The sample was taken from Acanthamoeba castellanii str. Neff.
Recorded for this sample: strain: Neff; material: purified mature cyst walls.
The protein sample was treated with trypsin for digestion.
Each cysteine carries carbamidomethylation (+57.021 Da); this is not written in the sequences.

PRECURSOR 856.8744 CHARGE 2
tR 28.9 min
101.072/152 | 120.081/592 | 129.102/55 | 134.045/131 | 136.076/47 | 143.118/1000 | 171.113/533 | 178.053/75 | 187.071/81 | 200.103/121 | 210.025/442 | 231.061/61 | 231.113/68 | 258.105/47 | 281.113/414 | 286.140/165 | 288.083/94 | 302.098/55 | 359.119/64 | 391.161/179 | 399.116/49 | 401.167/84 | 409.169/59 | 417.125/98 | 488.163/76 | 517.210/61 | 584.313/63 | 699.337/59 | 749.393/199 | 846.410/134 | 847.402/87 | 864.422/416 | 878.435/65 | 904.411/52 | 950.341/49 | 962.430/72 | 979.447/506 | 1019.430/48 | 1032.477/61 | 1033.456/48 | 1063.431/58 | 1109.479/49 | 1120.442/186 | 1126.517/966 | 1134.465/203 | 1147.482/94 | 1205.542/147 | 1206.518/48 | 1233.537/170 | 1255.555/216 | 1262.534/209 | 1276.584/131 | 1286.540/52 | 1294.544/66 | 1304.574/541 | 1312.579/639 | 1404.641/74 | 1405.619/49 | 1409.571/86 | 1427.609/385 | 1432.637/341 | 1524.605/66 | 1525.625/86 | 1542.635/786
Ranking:
  AVDDGEFDDRLAQFD | 99%
Modifications: none
Monoisotopic mass: 1711.7326 Da
Matched intensity: 79%
Taxon: Acanthamoeba castellanii
Observed mass: 1711.734 Da
Order taken from the database: A1-V2, R10-L11
Peak annotations: 134.045 is y1 | 281.113 is y2 | 409.169 is y3 | 749.393 is y6 | 864.422 is y7 | 979.447 is y8 | 1126.517 is y9 | 1255.555 is y10 | 1312.579 is y11 | 1427.609 is y12 | 1542.635 is y13 | 171.113 is b2 | 286.140 is b3 | 401.167 is b4 | 1233.537 is b11 | 1304.574 is b12 | 1432.637 is b13 | 391.161 is y3-H2O | 846.410 is y7-H2O | 847.402 is y7-NH3 | 962.430 is y8-NH3 | 1109.479 is y9-NH3 | 143.118 is a2 | 1205.542 is a11 | 1276.584 is a12 | 1404.641 is a13 | 187.071 is GE internal | 200.103 is AQ internal | 231.061 is DD internal | 288.083 is DDG internal | 302.098 is DGE internal | 417.125 is DDGE internal | 101.072 is immonium Q | 120.081 is immonium F